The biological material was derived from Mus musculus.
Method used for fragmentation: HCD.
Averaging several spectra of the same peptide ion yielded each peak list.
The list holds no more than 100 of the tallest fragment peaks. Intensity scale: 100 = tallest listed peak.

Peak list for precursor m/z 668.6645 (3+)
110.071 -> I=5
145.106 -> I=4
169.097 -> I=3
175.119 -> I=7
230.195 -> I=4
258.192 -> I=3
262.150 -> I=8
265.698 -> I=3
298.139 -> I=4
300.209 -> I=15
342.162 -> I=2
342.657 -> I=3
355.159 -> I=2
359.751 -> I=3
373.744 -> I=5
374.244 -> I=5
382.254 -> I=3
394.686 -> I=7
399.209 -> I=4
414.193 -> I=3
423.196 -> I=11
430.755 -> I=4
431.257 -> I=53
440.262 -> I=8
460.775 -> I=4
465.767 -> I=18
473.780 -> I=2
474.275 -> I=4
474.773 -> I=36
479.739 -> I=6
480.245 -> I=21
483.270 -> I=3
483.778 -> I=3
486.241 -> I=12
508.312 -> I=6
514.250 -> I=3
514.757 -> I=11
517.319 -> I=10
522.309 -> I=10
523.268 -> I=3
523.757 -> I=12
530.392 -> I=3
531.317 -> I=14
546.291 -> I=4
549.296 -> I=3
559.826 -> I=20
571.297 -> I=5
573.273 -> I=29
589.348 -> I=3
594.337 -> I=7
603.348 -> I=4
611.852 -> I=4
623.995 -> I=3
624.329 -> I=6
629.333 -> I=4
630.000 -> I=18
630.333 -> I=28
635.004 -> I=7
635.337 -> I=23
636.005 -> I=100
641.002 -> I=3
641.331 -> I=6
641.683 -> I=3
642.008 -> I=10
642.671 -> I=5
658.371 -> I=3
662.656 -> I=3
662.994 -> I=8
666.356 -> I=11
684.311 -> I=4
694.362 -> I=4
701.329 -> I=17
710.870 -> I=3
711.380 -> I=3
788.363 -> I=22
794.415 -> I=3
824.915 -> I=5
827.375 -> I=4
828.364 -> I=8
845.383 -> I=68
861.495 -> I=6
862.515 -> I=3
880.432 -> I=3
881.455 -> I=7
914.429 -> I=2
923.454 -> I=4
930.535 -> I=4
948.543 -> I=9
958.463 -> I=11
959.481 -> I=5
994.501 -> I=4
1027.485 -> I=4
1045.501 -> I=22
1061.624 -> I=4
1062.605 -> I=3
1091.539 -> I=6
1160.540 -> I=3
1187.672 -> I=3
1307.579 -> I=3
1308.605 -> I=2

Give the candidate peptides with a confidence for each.
[+144.1021]-IK[+144.1021]S[+79.9663]FDSLGSQSSHSR
Confidence: almost certain, 99%

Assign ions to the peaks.
636.005,p-H3PO4³⁺
845.383,y8
431.257,b5-H3PO4²⁺
474.773,b6-H3PO4²⁺
573.273,y5
788.363,y7
1045.501,y10
480.245,b5²⁺
559.826,b8-H3PO4²⁺
701.329,y6
300.209,b3-H3PO4²⁺
531.317,b7-H3PO4²⁺
486.241,y4
523.757,b6²⁺
423.196,y8²⁺
958.463,y9
514.757,b6-H2O²⁺
948.543,b6-H3PO4
828.364,y8-NH3
262.150,y2
662.994,p-NH3³⁺
175.119,y1
394.686,y7²⁺
479.739,y9²⁺
959.481,b5
571.297,b7-H2O²⁺
110.071,immonium H
373.744,b4-H3PO4²⁺
824.915,y14-H3PO4²⁺
399.209,y3
145.106,tag ion
1061.624,b7-H3PO4
684.311,y6-NH3
230.195,a1
1027.485,y10-H2O
827.375,y8-H2O
265.698,b2²⁺
342.657,y6-NH3²⁺
514.250,y10-H2O²⁺
258.192,b1
530.392,b2
662.656,p-H2O³⁺
414.193,y8-H2O²⁺
342.162,y6-H2O²⁺